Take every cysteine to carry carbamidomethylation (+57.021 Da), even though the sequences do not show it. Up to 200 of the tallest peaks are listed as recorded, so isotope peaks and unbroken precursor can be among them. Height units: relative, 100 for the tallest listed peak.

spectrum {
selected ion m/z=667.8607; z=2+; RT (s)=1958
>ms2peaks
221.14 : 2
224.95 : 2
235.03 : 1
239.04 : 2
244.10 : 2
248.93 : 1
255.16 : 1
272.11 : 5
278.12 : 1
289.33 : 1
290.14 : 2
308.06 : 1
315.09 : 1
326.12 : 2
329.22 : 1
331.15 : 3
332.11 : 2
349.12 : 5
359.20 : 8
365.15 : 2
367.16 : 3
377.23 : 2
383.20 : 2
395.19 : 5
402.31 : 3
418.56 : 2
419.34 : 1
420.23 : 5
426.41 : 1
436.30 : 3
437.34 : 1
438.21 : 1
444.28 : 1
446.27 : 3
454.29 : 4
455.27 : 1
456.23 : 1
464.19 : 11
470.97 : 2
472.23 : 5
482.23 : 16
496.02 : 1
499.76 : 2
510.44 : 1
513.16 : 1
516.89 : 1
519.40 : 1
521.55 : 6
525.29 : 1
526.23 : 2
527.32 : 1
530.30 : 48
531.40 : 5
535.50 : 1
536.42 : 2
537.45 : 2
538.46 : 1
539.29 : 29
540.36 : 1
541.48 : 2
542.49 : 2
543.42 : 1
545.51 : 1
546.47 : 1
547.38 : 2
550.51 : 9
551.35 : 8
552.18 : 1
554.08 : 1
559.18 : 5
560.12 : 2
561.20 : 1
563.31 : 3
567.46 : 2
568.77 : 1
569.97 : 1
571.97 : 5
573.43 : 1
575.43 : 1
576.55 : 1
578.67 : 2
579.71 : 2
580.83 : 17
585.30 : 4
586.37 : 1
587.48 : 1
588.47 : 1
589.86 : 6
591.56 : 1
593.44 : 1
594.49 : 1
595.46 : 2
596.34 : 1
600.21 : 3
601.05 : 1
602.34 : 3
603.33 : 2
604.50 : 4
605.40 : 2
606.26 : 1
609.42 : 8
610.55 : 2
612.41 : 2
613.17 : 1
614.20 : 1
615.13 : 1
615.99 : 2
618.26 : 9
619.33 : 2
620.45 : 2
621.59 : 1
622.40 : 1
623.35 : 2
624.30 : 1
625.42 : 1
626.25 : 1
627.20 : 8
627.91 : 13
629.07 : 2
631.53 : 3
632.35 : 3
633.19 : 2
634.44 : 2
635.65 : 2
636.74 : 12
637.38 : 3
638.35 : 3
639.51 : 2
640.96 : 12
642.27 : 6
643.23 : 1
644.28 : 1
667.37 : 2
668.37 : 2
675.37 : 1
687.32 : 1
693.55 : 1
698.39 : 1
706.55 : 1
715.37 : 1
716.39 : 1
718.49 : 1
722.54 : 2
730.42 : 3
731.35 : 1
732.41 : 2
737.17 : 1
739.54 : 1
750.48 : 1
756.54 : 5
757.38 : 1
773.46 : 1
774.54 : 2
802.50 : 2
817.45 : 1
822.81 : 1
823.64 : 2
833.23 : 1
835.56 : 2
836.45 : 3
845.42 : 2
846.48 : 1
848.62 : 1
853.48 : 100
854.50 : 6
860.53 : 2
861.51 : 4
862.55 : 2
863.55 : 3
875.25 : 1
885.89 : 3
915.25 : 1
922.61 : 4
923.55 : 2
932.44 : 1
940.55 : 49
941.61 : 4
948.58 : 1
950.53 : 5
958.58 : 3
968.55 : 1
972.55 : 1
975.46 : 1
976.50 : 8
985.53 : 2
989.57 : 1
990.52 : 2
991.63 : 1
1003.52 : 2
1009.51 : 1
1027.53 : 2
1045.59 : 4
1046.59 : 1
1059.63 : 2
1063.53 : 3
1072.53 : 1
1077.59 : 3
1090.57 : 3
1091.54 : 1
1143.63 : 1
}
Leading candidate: VGTHSPNGLLSPR
Assignment confidence: secure
Modified residues: none | Chemical formula: C57H95N19O18 | Monoisotopic mass: 1333.7102 Da | Precursor error: -2.5 ppm | Bond coverage: 8 of 12 | Species: Mus musculus
Ions assigned: 272.11 = y2 +PR | 359.20 = y3 +S | 472.23 = y4 +L | 585.30 = y5 +L | 853.48 = y8 +PNG | 940.55 = y9 +S | 1077.59 = y10 +H | 539.29 = y10++ | 618.26 = y12++ +GT | 395.19 = b4 | 482.23 = b5 +S | 863.55 = b9 | 976.50 = b10 +L | 1063.53 = b11 +S | 836.45 = y8-NH3 | 1059.63 = y10-H2O | 530.30 = y10-H2O++ | 609.42 = y12-H2O++ | 377.23 = b4-H2O | 464.19 = b5-H2O | 958.58 = b10-H2O | 1045.59 = b11-H2O | 367.16 = a4 | 580.83 = b12++ or y11-H2O++ | 586.37 = y5 M+1 | 854.50 = y8 M+1 | 941.61 = y9 M+1 | 1046.59 = b11-H2O M+1

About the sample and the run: The study's record names Mus musculus and Rattus norvegicus. The sample: method: Orbitrap Elite, nanoLC-MS/MS, CID top-10, positive; genotype: Noelin-1/2/3 triple knockout; treatment: affinity purification with anti-GluA1-4 antibody mix. Digestion of the proteins employed trypsin. Fragmentation by CID. The fragment scans are low resolution (about ±0.5 m/z).